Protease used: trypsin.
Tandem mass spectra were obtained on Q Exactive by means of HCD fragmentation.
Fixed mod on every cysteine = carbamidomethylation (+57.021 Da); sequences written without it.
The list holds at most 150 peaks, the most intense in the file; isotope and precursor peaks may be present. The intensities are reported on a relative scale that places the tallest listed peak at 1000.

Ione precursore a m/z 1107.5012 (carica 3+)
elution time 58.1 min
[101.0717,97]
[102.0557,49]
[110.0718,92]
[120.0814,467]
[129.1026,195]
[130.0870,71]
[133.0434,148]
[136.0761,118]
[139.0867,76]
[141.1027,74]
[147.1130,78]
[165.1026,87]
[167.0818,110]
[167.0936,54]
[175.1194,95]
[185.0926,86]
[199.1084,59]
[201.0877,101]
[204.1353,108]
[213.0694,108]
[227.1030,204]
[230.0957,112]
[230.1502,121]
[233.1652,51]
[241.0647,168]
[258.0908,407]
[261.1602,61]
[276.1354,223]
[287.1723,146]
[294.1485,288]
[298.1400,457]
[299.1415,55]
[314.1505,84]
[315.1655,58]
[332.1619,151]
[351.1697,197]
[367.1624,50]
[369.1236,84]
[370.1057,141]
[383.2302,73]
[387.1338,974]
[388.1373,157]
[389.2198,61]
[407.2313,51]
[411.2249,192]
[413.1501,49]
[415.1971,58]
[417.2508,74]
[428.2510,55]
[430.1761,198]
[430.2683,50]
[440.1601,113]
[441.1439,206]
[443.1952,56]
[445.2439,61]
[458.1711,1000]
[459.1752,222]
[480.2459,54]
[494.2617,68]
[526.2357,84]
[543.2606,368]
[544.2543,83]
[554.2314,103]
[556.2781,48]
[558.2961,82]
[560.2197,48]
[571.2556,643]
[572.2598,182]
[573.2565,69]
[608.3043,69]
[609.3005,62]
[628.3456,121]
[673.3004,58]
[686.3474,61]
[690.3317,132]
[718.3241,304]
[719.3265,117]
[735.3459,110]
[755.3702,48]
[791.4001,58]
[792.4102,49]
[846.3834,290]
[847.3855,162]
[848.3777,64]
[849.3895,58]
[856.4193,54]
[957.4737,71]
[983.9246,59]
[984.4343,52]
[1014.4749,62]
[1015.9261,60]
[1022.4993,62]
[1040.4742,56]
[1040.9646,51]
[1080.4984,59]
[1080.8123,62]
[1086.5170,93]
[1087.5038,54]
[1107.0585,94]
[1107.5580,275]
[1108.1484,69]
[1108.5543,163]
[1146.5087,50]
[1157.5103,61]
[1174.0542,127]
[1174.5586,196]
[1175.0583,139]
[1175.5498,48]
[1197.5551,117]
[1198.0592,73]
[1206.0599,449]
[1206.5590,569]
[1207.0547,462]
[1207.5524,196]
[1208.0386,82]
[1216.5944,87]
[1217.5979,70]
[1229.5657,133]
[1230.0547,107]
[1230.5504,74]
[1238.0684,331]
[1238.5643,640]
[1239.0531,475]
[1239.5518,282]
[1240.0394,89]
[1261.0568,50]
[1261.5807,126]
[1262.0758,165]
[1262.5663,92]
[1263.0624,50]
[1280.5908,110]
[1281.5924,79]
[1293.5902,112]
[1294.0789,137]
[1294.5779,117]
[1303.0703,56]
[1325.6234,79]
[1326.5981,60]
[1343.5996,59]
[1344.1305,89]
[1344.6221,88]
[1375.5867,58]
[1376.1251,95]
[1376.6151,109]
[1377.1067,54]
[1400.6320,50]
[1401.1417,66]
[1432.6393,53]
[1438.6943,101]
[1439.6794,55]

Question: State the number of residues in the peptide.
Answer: It contains 28 residues.

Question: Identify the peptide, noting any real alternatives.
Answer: CPEALFQPCFLGMESCGIHETTFNSIM(+15.99)K
Estimated probability: 90%
Alternative assignments: nothing close

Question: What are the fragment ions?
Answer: Q immonium = 101.0717, E immonium = 102.0557, H immonium = 110.0718, F immonium = 120.0814, y1-H2O = 129.1026, y1-NH3 = 130.0870, a1 = 133.0434, y1 = 147.1130, a2 = 230.0957, y2-CH4SO = 230.1502, b2 = 258.0908, y2-H2O = 276.1354, y2 = 294.1485, int. PEA = 298.1400, int. PEA 13C = 299.1415, int. NSI = 315.1655, b3-H2O = 369.1236, b3 = 387.1338, b3 13C = 388.1373, y3-H2O = 389.2198, y3 = 407.2313, int. PEAL = 411.2249, a4 = 430.1761, y4-CH4SO = 430.2683, b4-H2O = 440.1601, b4 = 458.1711, b4 13C = 459.1752, y4 = 494.2617, a5 = 543.2606, int. PEALF = 558.2961, b5 = 571.2556, b5 13C = 572.2598, y5 = 608.3043, int. PEALFQ = 686.3474, a6 = 690.3317, b6 = 718.3241, b6 13C = 719.3265, y6 = 755.3702, b7 = 846.3834, b7 13C = 847.3855, y7 = 856.4193, y8 = 957.4737, y9 = 1086.5170

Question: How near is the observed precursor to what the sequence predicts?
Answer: The mass error is +10.2 ppm, as the calculated m/z is 1107.4900.

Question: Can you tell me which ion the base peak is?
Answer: It is b4 at m/z 458.1711: the first 4 residues (CPEA), charge 1+.